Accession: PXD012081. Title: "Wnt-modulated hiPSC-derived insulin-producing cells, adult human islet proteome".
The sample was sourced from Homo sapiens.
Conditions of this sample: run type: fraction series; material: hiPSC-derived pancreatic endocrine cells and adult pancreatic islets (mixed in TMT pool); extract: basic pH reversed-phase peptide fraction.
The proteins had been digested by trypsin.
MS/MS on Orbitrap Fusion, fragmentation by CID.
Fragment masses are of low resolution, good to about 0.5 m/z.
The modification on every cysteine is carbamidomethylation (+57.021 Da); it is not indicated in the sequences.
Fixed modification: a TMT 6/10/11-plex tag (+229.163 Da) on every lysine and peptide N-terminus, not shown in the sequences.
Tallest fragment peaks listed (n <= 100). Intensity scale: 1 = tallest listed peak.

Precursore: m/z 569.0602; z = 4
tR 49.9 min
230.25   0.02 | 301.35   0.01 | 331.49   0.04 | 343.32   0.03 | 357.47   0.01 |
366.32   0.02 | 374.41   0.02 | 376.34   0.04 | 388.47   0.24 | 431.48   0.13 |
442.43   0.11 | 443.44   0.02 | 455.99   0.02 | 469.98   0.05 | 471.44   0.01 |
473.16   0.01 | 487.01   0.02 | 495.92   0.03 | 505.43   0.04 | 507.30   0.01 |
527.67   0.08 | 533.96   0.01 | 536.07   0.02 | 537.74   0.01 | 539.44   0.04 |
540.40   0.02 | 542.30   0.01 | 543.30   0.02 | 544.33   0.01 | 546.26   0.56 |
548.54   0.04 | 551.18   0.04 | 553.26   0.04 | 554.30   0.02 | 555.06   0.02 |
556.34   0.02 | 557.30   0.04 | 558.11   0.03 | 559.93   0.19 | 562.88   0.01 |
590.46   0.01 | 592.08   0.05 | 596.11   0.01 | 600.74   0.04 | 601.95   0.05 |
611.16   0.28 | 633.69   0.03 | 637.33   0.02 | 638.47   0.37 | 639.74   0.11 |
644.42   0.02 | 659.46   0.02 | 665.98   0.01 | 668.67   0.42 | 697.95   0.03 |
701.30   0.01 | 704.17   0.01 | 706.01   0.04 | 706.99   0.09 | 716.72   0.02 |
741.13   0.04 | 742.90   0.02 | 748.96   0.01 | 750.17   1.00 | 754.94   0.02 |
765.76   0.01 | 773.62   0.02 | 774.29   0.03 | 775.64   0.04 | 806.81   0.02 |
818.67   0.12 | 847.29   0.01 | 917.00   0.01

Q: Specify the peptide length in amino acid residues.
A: It has 15 residues.

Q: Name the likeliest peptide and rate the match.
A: LVPVHYDETEAEREK - 99%

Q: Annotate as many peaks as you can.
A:
343.32 b1
376.34 y1
388.47 b5^2
431.48 y5^2
442.43 b2
443.44 b2 isotope
469.98 b6^2
495.92 y6^2
505.43 y2
527.67 b7^2
539.44 b3
546.26 y7^2 or y11^3
592.08 b8^2
611.16 y8^2
638.47 b4
668.67 y9^2
706.99 b10^2
750.17 y10^2
775.64 b5
818.67 y11^2

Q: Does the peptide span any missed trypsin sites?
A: Yes, 1; the enzyme did not cut after R13.